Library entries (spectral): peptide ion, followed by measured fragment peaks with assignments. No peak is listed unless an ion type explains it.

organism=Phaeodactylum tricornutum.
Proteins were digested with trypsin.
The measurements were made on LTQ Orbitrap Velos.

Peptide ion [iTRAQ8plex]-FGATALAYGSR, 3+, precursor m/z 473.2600
136.08 19 imm Y
160.09 7 y3^2+
175.12 22 y1
185.13 7 AL internal
277.14 5 y5^2+
305.21 12 intact tag
319.17 33 y3
452.28 12 b1
467.25 13 precursor-H2O^3+
482.24 88 y4
509.30 14 b2
553.27 100 y5
580.33 26 b3
663.37 30 b4-H2O
666.36 52 y6
681.39 23 b4
734.41 9 b5-H2O
737.40 17 y7
752.42 77 b5
838.44 6 y8
865.51 14 b6
936.54 19 b7
Confidence in the match: 99%

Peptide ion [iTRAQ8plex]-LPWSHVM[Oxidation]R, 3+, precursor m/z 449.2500
110.07 14 imm H
159.09 8 imm W
175.12 36 y1
279.64 12 y4^2+
323.16 11 y5^2+
418.29 95 b1
421.22 12 y3
427.92 100 precursor-CH4SO^3+
432.73 18 y7-CH4SO^2+
443.25 10 precursor-H2O^3+
464.73 52 y7^2+
494.28 7 y4-CH4SO
558.28 16 y4
581.31 12 y5-CH4SO
645.32 38 y5
701.43 6 b3
767.39 6 y6-CH4SO
788.46 7 b4
831.40 10 y6
928.45 6 y7
Confidence in the match: 99%

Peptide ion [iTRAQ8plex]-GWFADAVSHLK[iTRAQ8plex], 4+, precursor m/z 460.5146
110.07 5 imm H
159.08 5 AD-CO internal
159.09 30 imm W
187.07 11 AD internal
191.12 8 FA-CO internal
219.11 5 FA internal
225.10 5 SH internal
258.11 10 ADA internal
286.14 3 DAV internal
305.21 5 intact tag
334.14 3 FAD internal
338.18 3 SHL internal
351.23 23 y3^2+
357.18 2 ADAV internal
362.23 55 b1
394.75 34 y4^2+
405.18 3 FADA internal
444.28 18 y5^2+
451.32 31 y1
479.80 36 y6^2+
520.32 30 a2
528.31 4 y7-H2O^2+
537.32 77 y7^2+
548.31 83 b2
563.83 4 y8-H2O^2+
564.40 29 y2
572.83 100 y8^2+
646.37 22 y9^2+
667.39 5 a3
695.38 28 b3
701.46 14 y3
788.49 22 y4
881.44 3 b5
Confidence in the match: 99%

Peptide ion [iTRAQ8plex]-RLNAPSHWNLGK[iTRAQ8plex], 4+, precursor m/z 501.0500
110.07 24 imm H
159.09 68 imm W
301.13 6 WN internal
360.88 11 b7^3+
380.24 3 b4^2+
422.90 23 b8^3+
428.77 3 b5^2+
451.31 13 y1
452.76 7 y5-NH3^2+
460.92 100 b9^3+
463.28 4 b6-H2O^2+
472.28 20 b6^2+
496.54 7 precursor-H2O^4+
496.79 61 precursor-NH3^4+
497.04 50 precursor-NH3^4+ 13C
498.61 21 b10^3+
508.33 71 y2
517.62 6 b11^3+
531.81 18 b7-H2O^2+
540.81 80 b7^2+
621.42 34 y3
633.85 3 b8^2+
690.88 7 b9^2+
718.44 4 y4-NH3
735.46 30 y4
759.48 3 b4
925.54 5 b6-H2O
943.56 14 b6
Confidence in the match: 90%

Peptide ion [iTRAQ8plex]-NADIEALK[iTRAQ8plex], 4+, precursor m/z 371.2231
102.06 14 imm E
282.70 19 y2^2+
305.21 8 intact tag
314.17 5 IEA internal
419.25 33 b1
451.31 100 y1
490.29 11 b2
564.40 20 y2
588.29 13 b3-NH3
605.32 75 b3
635.43 13 y3
718.40 17 b4
764.47 5 y4
847.44 10 b5
Confidence in the match: 99%

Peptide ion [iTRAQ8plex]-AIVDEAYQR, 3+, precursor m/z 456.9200
102.06 10 imm E
136.08 11 imm Y
175.12 10 y1
187.11 3 VD-CO internal
215.10 13 VD internal
217.08 4 DE-CO internal
233.62 2 y3^2+
245.08 12 DE internal
303.18 8 y2
305.21 9 intact tag
376.25 66 b1
440.71 3 y7^2+
461.34 7 a2
466.24 33 y3
489.33 100 b2
537.28 38 y4
588.40 18 b3
648.31 3 y5-H2O
666.32 24 y5
703.43 18 b4
763.34 7 y6-H2O
764.32 3 y6-NH3
781.35 82 y6
832.47 7 b5
880.42 17 y7
903.51 3 b6
Confidence in the match: 99%